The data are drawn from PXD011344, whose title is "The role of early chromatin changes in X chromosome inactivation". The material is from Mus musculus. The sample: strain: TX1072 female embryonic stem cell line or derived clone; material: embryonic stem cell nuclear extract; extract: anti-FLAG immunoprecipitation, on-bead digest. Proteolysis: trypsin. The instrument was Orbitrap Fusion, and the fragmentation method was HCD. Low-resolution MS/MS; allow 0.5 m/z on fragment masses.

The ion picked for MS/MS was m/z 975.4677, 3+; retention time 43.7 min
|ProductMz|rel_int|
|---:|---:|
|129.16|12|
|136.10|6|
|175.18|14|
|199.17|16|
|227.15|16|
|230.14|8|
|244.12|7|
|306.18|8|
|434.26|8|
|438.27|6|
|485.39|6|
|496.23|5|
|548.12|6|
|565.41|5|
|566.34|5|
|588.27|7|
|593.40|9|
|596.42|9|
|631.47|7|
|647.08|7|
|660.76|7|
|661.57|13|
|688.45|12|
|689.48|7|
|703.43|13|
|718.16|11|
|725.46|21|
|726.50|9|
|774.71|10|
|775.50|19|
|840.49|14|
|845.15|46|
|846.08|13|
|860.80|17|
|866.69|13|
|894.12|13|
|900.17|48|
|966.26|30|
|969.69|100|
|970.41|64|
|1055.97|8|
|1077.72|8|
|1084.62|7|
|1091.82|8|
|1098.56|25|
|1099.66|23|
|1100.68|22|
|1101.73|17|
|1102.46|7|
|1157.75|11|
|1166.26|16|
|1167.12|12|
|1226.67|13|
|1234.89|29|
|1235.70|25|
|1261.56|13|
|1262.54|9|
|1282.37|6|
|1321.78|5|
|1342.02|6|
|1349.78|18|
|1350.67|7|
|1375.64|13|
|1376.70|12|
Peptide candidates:
* LLTQHENIKN[Deamidated]EIDNYEEDYQKMR (tentative, 50%)
* LLTQHENIKNEIDNYEEDYQKMR via the M+1 peak (speculative, 30%)
* LLTQHEN[Deamidated]IKNEIDNYEEDYQKMR (speculative, 10%)
Taxon: Mus musculus | Measured neutral mass: 2923.381 Da
Matched peaks for the first candidate: 136.10 -> Y immonium | 175.18 -> y1 | 199.17 -> a2 | 227.15 -> b2 | 306.18 -> y2 | 434.26 -> y3 | 438.27 -> b4-H2O | 485.39 -> y7++ | 565.41 -> a5 | 593.40 -> b5 | 631.47 -> y9++ | 661.57 -> b11++ | 688.45 -> y10++ | 718.16 -> b12++ | 725.46 -> y5 | 726.50 -> y5 13C | 775.50 -> b13++ | 840.49 -> y6 | 866.69 -> y20+++ or y13++ | 900.17 -> y21+++ | 1077.72 -> b9 | 1098.56 -> y8 | 1157.75 -> y18-H2O++ | 1261.56 -> y9 | 1262.54 -> y9 13C | 1321.78 -> b11 | 1349.78 -> y21++ | 1375.64 -> y10 | 1376.70 -> y10 13C